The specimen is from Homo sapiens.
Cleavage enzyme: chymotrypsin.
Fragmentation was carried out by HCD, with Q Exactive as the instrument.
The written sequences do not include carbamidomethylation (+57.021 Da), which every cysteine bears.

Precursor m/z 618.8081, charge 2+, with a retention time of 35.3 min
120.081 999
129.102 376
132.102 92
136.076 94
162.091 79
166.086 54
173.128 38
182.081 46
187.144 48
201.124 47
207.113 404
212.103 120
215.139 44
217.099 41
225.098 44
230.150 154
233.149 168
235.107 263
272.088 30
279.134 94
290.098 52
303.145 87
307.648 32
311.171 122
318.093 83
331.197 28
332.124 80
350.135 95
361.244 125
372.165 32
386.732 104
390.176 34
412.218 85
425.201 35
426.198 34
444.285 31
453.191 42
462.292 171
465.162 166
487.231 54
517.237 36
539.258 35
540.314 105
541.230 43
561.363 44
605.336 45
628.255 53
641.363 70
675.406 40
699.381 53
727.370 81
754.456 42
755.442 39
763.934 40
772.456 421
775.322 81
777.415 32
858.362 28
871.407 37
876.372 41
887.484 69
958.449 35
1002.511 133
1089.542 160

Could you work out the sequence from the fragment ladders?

Precursor m/z = 618.8081, charge = 2+, neutral mass = 1235.602 Da.

y ladder, starting at 19.018 for water plus a proton, read from the C-terminus:
y1 132.102: +113.084 = L/I
y2 233.149: +101.047 = T
y3 361.244: +128.095 = K
y4 462.292: +101.048 = T
y5 561.363: +99.071 = V
y6 675.406: +114.043 = N
y7 772.456: +97.050 = P
y8 887.484: +115.028 = D
y9 1002.511: +115.027 = D
y10 1089.542: +87.031 = S
Gap from the last y ion to MH+: 147.07 = F

b series, N-terminal end first, starting from the mass of a proton (1.007):
b2 235.107: +234.100 = a gap consistent with A + Y, or F + S, or H + P
b3 350.135: +115.028 = D
b4 465.162: +115.027 = D
b? 775.322: +310.160 = an unresolved gap
b? 876.372: +101.050 = T
Step from the final b ion to the whole peptide (MH+ - H2O): 342.23 = an unresolved gap

The matching peptide is FSDDPNVTKTL; 1235.603 Da is its calculated mass. Caveat: nothing in these steps tells L from I.

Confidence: 99%
Ions assigned:
immonium F: 120.081
y7+: 772.456
a2+: 207.113
b2+: 235.107
y4+: 462.292
y2+: 233.149
b4+: 465.162
y10+: 1089.542
internal TK: 230.150
y9+: 1002.511
y3+: 361.244
internal PNV: 311.171
internal PN: 212.103
internal PNVTK: 540.314
y7++: 386.732
b3+: 350.135
y1+: 132.102
internal PNVT: 412.218
internal SDD: 318.093
b7+: 775.322
b3-H2O+: 332.124
internal PNVTKT: 641.363
y8+: 887.484
internal VT: 201.124
y5+: 561.363
y2-H2O+: 215.139
b2-H2O+: 217.099
b8+: 876.372
y6+: 675.406
internal VT-CO: 173.128
internal DPNV: 426.198
y4-H2O+: 444.285
internal TKT: 331.197
b8-H2O+: 858.362